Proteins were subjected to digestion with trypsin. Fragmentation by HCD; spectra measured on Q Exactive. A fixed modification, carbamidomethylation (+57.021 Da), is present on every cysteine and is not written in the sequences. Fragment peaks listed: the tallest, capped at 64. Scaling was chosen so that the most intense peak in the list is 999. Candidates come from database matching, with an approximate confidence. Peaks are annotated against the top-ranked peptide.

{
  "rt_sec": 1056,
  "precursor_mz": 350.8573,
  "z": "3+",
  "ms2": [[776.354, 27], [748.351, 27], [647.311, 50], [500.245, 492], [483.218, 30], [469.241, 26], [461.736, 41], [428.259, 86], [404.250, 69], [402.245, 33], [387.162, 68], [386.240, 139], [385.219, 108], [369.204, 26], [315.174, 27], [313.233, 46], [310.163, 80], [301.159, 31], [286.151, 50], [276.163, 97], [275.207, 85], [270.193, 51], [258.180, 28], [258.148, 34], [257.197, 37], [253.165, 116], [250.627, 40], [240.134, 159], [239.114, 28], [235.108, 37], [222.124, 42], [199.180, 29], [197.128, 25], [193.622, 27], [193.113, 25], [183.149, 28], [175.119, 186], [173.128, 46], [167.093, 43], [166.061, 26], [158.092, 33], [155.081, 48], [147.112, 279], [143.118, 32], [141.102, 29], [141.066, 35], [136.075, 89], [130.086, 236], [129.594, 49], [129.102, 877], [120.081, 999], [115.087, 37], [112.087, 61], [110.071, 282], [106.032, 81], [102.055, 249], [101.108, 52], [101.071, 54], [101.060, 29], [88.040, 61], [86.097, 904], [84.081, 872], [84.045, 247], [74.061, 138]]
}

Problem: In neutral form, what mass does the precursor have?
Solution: Mass (neutral) 1049.550 Da, computed as (m/z − 1.00728) × 3.

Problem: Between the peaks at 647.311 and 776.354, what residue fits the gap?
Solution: The gap comes to 129.043. The residue that fits is glutamate (E), residue mass 129.043.

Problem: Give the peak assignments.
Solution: 74.06 y1^2+ | 84.05 immonium E-H2O | 84.08 immonium K-NH3 | 86.10 immonium L/I | 88.04 immonium D | 101.11 immonium K | 102.06 immonium E | 112.09 immonium R-NH3 | 120.08 immonium F | 129.10 y1-H2O | 129.59 y2-NH3^2+ | 130.09 y1-NH3 | 147.11 y1 | 193.11 b3^2+ | 193.62 y3-H2O^2+ | 250.63 b4^2+ | 253.17 b2-NH3 | 257.20 y2-H2O | 258.18 y2-NH3 | 270.19 b2 | 275.21 y2 | 276.16 y4^2+ | 385.22 b3 | 386.24 y3-H2O | 387.16 int RDD | 404.25 y3 | 469.24 y7^2+ | 483.22 b4-NH3 | 500.25 b4 | 647.31 b5 | 776.35 b6

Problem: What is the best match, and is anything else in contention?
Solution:
- LRDDFEKK (firm, 99%)